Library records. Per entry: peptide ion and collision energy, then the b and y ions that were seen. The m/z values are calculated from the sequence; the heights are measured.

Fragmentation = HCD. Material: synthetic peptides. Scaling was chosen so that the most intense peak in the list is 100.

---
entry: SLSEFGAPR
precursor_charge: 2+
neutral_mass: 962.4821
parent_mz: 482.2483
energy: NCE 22
mz_array: [201.123,272.172,274.153,288.155,343.209,382.190,400.230,417.198,438.732,547.299,564.266,676.341,692.325,763.373]
intensity_array: [45,8,2,9,5,14,34,6,3,38,4,15,1,100]
ann: ["b2","y2","y5++","b3","y3","y7++","y4","b4","y8++","y5","b5","y6","b7","y7"]

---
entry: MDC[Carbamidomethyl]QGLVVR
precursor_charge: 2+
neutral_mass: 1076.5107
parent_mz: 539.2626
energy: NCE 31
mz_array: [175.119,247.075,274.187,373.256,407.105,416.229,473.742,486.340,535.164,543.361,592.185,671.420,831.451,946.477]
intensity_array: [18,23,18,26,17,18,2,12,2,100,2,52,54,50]
ann: ["y1","b2","y2","y3","b3","y7++","y8++","y4","b4","y5","b5","y6","y7","y8"]

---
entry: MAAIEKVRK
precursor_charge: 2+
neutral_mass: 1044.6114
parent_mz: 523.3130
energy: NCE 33
mz_array: [147.113,203.085,274.122,386.756,402.282,422.274,457.793,530.377,659.420,772.504,843.541,914.578]
intensity_array: [70,57,56,15,17,48,60,37,100,49,58,42]
ann: ["y1","b2","b3","y6++","y3","y7++","y8++","y4","y5","y6","y7","y8"]

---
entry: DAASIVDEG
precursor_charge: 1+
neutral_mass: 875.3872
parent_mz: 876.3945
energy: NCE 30
mz_array: [187.071,205.082,258.108,320.109,345.140,419.177,458.225,532.261,557.293,672.320]
intensity_array: [51,10,54,12,100,10,37,2,10,5]
ann: ["b2","y2","b3","y3","b4","y4","b5","y5","b6","b7"]

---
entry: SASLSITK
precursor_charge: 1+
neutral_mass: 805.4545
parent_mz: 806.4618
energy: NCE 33
mz_array: [147.113,159.076,246.108,248.160,359.193,361.245,446.225,448.277,559.309,561.361,648.393,660.356]
intensity_array: [20,20,70,100,30,51,58,88,7,20,32,14]
ann: ["y1","b2","b3","y2","b4","y3","b5","y4","b6","y5","y6","b7"]

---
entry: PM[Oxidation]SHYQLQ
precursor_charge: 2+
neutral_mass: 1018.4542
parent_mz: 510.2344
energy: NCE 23
mz_array: [147.076,245.095,260.160,380.658,388.219,437.200,469.186,551.282,632.250,760.308,775.373,873.392,922.409]
intensity_array: [100,7,65,92,7,82,20,10,20,73,10,100,6]
ann: ["y1","b2","y2","b6++","y3","b7++","b4","y4","b5","b6","y6","b7","y7"]

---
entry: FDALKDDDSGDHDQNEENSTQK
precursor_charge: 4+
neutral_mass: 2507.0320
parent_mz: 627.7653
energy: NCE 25
mz_array: [147.113,263.103,275.171,289.151,334.140,376.219,403.190,447.224,460.703,463.251,520.546,558.561,577.294,590.244,601.575,644.589,687.946,706.337,711.614,716.287,725.640,749.320,751.311,780.316,787.662,787.983,794.827,835.379,837.337,852.341,901.859,920.400,966.380,967.368]
intensity_array: [7,49,5,5,7,7,2,2,2,20,5,7,51,2,12,2,10,34,5,5,15,100,7,20,68,90,10,5,41,5,32,5,7,10]
ann: ["y1","b2","y2","y5++","b3","y3","b7++","b4","b8++","y4","b14+++","b15+++","y5","b11++","b16+++","b17+++","y18+++","y6","b19+++","b13++","y19+++","y20+++","y13++","b14++","y21+++","b21+++","y14++","y7","b15++","y15++","b16++","b8","b17++","y17++"]

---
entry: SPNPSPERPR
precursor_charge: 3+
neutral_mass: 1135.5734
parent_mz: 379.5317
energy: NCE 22
mz_array: [185.092,214.640,299.135,327.688,371.204,419.730,476.752,525.278,654.368]
intensity_array: [12,2,2,3,4,100,73,8,1]
ann: ["b2","y3++","b3","y5++","y6++","y7++","y8++","y9++","y5"]

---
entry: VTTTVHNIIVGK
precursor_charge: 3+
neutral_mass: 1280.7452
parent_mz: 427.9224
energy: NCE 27
mz_array: [147.113,201.123,204.134,303.203,390.740,416.287,440.274,490.798,529.371,541.322,591.846,643.414,780.473,879.541,979.557,980.589]
intensity_array: [7,25,33,20,19,9,19,25,5,100,89,16,26,10,5,7]
ann: ["y1","b2","y2","y3","y7++","y4","y8++","y9++","y5","y10++","y11++","y6","y7","y8","b9","y9"]

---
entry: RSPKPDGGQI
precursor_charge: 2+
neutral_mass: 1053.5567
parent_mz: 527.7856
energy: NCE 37
mz_array: [132.102,244.140,260.160,283.674,341.193,369.698,398.209,462.238,469.288,566.341,586.283,681.368,738.389,795.411,923.469]
intensity_array: [11,34,9,8,42,6,16,51,100,7,44,58,14,35,14]
ann: ["y1","b2","y2","b5++","b3","b7++","b8++","b9++","b4","b5","y6","b6","b7","b8","b9"]

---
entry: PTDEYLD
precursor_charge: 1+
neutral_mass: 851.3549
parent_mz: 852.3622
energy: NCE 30
mz_array: [199.108,247.129,314.135,443.177,606.241,719.325]
intensity_array: [14,4,60,100,63,15]
ann: ["b2","y2","b3","b4","b5","b6"]

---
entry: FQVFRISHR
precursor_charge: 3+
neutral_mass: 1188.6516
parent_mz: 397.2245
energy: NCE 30
mz_array: [175.119,276.134,312.178,334.701,399.210,408.235,457.770,512.294,521.799]
intensity_array: [27,11,3,3,6,18,100,7,63]
ann: ["y1","b2","y2","y5++","y3","y6++","y7++","y4","y8++"]